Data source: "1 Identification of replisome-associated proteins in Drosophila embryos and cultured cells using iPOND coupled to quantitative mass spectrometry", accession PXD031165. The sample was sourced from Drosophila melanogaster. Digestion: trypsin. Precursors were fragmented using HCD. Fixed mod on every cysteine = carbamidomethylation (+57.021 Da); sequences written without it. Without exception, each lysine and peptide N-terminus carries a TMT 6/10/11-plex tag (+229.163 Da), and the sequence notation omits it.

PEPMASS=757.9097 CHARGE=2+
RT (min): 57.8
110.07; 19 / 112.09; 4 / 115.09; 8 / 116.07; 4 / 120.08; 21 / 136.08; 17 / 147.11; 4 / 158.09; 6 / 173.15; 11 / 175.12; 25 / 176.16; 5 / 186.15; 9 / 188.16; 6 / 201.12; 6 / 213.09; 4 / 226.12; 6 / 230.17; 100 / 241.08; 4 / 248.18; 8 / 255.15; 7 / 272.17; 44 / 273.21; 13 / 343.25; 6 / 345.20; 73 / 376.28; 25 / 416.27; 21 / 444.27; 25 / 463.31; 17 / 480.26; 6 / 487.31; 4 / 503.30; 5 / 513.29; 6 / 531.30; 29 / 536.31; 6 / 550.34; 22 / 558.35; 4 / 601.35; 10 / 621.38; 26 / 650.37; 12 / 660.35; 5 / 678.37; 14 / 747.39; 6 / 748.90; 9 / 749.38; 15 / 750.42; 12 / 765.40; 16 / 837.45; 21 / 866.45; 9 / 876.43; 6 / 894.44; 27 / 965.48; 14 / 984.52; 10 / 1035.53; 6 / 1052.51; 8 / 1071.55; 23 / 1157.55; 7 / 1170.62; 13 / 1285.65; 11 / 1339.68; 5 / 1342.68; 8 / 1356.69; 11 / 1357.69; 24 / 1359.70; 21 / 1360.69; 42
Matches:
  DVSFSEASSK	99%
Modifications: only the fixed ones
Chemical formula: C60[13C]8H109N13[15N]2O23
Calculated mass: 1513.8030 Da
Bond coverage: 9 of 9
Species: Drosophila melanogaster
Precursor neutral mass: 1513.805 Da
Order not shown by the fragments: none
Fragment assignments:
376.28	y1
463.31	y2
550.34	y3
621.38	y4
750.42	y5
837.45	y6
984.52	y7
1071.55	y8
1170.62	y9
345.20	b1
444.27	b2
531.30	b3
678.37	b4
765.40	b5
894.44	b6
965.48	b7
1052.51	b8
513.29	b3-H2O
660.35	b4-H2O
747.39	b5-H2O
876.43	b6-H2O
416.27	a2
503.30	a3
650.37	a4
866.45	a6
748.90	precursor-H2O^2+
120.08	F immonium
230.17	whole tag